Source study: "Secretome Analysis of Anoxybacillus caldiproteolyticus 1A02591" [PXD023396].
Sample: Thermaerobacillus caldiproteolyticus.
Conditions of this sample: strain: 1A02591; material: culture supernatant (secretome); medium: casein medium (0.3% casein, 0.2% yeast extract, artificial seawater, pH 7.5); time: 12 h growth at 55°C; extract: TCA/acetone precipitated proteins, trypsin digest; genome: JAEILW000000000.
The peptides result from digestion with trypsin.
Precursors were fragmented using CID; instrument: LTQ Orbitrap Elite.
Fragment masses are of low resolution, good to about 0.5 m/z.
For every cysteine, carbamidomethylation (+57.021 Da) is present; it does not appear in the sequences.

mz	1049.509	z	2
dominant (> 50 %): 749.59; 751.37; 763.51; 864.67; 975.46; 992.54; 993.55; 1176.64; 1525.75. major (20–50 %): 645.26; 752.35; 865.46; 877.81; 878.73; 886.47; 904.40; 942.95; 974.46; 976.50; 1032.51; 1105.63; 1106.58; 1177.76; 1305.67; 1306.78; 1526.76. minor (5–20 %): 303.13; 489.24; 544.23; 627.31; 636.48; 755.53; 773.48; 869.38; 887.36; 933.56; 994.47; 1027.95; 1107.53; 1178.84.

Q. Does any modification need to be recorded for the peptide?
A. No reportable modification.

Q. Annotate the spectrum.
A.
  303.13 y2
  751.37 y6
  752.35 y6 isotope
  763.51 y13^2
  864.67 y7
  877.81 y15^2
  904.40 b8-H2O
  933.56 y16-H2O^2
  974.46 y8-H2O
  975.46 b9-H2O or y8-NH3
  992.54 y8
  993.55 y8 isotope
  1105.63 y9
  1176.64 y10
  1177.76 y10 isotope
  1305.67 y11
  1306.78 y11 isotope
  1525.75 y13
  1526.76 y13 isotope

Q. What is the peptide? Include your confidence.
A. TIENDGYEAIQLGFEDKR
Est. probability: 0.99
Lower-ranked matches: nothing close

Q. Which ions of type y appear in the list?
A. y2, y6, y7, y8, y9, y10, y11, y13 and y15.